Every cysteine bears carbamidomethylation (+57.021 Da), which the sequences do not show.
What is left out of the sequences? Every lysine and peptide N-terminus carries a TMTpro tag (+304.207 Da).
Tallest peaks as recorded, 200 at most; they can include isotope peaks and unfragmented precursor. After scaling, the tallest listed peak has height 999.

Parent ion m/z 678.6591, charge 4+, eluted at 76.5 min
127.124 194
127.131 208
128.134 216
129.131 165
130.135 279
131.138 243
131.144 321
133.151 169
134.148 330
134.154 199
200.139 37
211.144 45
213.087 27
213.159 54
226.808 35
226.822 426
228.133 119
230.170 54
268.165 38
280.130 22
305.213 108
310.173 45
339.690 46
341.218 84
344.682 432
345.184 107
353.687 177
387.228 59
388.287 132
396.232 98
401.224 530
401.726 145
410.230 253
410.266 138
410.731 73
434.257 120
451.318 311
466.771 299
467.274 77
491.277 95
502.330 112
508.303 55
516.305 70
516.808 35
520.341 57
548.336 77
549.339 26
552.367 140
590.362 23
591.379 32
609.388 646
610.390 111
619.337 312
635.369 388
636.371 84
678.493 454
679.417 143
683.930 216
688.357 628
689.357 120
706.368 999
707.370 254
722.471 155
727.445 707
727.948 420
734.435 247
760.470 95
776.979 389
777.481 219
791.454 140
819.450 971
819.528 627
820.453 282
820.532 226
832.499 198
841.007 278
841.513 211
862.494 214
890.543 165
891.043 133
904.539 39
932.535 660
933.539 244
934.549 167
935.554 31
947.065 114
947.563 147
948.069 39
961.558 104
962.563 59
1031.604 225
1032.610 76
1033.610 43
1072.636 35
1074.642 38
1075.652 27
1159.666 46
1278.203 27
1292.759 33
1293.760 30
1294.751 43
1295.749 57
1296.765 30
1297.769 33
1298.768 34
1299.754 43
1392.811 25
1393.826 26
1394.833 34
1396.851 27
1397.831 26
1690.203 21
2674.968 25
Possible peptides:
1. EGQSILVQVSKDPLGTK, 99%
Modified residues: only the fixed ones; Calculated monoisotopic mass: 2710.6051 Da; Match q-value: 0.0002; Taxon: Bdellovibrio bacteriovorus; Measured neutral mass: 2710.607 Da; Order not fixed by the main ion series: K11-D12
Fragment matches:
- y1+ +K, 451.318
- y2+ +T, 552.367
- y3+ +G, 609.388
- y4+ +L, 722.471
- y5+ +P, 819.528
- y5++, 410.266
- y7++ +KD, 683.930
- y8++ +S, 727.445
- y9++ +V, 776.979
- y10++ +Q, 841.007
- y11++ +V, 890.543
- b1+ +E, 434.257
- b2+ +G, 491.277
- b3+ +Q, 619.337
- b4+ +S, 706.368
- b5+ +I, 819.450
- b6+ +L, 932.535
- b7+ +V, 1031.604
- b8+ +Q, 1159.666
- y3-H2O+, 591.379
- y10-NH3++, 832.499
- b4-H2O+, 688.357
- a5+, 791.454
- prec+++, 904.539
- internal VQ-CO, 200.139
- internal PL, 211.144
- internal DP, 213.087
- internal LV, 213.159
- internal VQ, 228.133
- internal PLG, 268.165
- internal LVQ, 341.218
- internal SK-H2O, 502.330
- internal SK, 520.341
- internal KD, 548.336
- internal SKD, 635.369
- internal VSKD, 734.435
- tag ion, 305.213
- tag reporter, 127.124
- tag reporter, 127.131
- tag reporter, 128.134
- tag reporter, 129.131
- tag reporter, 130.135
- tag reporter, 131.138
- tag reporter, 131.144
- tag reporter, 133.151
- tag reporter, 134.148
- tag reporter, 134.154
- internal KD M+1, 549.339
- y3+ M+1, 610.390
- internal SKD M+1, 636.371
- b4-H2O+ M+1, 689.357
- b4+ M+1, 707.370
- y8++ M+1, 727.948
- y9++ M+1, 777.481
- b5+ M+1, 820.453
- y5+ M+1, 820.532
- y10++ M+1, 841.513
- y11++ M+1, 891.043
- b6+ M+1, 933.539
- b6+ M+2, 934.549
- b6+ M+3, 935.554
- b7+ M+1, 1032.610
- b7+ M+2, 1033.610

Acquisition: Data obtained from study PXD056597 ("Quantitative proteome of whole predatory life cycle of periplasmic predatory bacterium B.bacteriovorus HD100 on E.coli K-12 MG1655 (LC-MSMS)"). Taxon: Bdellovibrio bacteriovorus HD100. Experimental condition: strain: HD100 and K-12 MG1655; material: cell pellet; genotype: wild type; medium: Ca/HEPES buffer. Peptides were generated by digestion with trypsin. Acquired on Orbitrap Fusion Lumos.